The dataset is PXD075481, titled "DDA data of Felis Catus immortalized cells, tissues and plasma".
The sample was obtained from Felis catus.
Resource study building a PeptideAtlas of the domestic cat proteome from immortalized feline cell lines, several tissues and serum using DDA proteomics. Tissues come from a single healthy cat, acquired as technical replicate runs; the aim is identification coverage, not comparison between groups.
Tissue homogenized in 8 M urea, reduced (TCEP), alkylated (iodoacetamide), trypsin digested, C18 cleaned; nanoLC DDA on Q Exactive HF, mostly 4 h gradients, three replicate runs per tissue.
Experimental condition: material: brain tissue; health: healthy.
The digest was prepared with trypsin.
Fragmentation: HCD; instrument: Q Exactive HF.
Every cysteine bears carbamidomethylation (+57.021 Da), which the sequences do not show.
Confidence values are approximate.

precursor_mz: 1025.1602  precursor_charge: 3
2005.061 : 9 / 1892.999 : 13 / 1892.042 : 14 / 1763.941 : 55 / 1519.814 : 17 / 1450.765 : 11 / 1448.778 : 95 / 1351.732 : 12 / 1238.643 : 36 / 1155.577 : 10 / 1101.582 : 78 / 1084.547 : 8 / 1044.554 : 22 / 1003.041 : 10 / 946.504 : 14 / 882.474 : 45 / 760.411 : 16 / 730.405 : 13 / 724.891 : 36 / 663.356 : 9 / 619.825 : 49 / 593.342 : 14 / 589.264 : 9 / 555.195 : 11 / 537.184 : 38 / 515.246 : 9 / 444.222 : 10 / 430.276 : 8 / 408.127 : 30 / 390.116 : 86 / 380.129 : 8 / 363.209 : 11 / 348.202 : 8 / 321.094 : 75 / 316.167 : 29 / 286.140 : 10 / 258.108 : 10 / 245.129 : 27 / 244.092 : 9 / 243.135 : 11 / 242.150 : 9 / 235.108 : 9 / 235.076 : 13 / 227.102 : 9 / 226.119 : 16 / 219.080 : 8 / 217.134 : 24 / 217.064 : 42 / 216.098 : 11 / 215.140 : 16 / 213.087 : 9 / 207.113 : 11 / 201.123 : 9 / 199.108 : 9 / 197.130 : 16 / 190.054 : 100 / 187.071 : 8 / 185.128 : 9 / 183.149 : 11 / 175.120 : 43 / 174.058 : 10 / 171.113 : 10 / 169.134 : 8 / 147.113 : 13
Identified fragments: [(190.054, "b1"), (1448.778, "y14"), (390.116, "b3-H2O"), (1101.582, "y11"), (321.094, "b2"), (1763.941, "y17"), (619.825, "y12++"), (882.474, "y17++"), (175.120, "y1"), (537.184, "b4-H2O"), (1238.643, "y12"), (724.891, "y14++"), (408.127, "b3"), (316.167, "int(APF)"), (245.129, "int(PF)"), (217.134, "int(PF-CO)"), (1044.554, "y10"), (1519.814, "y15"), (760.411, "y15++"), (226.119, "int(GAP)"), (946.504, "y19++"), (593.342, "y5"), (730.405, "y6"), (1351.732, "y13"), (207.113, "int(SF-CO)"), (216.098, "int(SGA)"), (555.195, "b4"), (171.113, "int(LG)"), (258.108, "int(ADA)"), (1003.041, "y20++"), (185.128, "int(AL)"), (201.123, "int(SL)"), (244.092, "int(GAD)"), (242.150, "int(LGA)"), (235.108, "int(SF)"), (187.071, "int(AD)"), (380.129, "a3"), (430.276, "y4"), (219.080, "int(MS)"), (348.202, "int(PLH)"), (1084.547, "y11-NH3")]
Top candidate: [Acetyl]-M[Oxidation]MSFSGADALLGAPFAPLHGGGSLHYALAR
Estimated confidence: moderate, 70%
Lower-ranked matches: [Acetyl]-MM[Oxidation]SFSGADALLGAPFAPLHGGGSLHYALAR (very weak, 30%)
Source protein: IF rod domain-containing protein (NEFH, A0ABI7ZCU4)
Taxon: Felis catus
Measured neutral mass: 3072.459 Da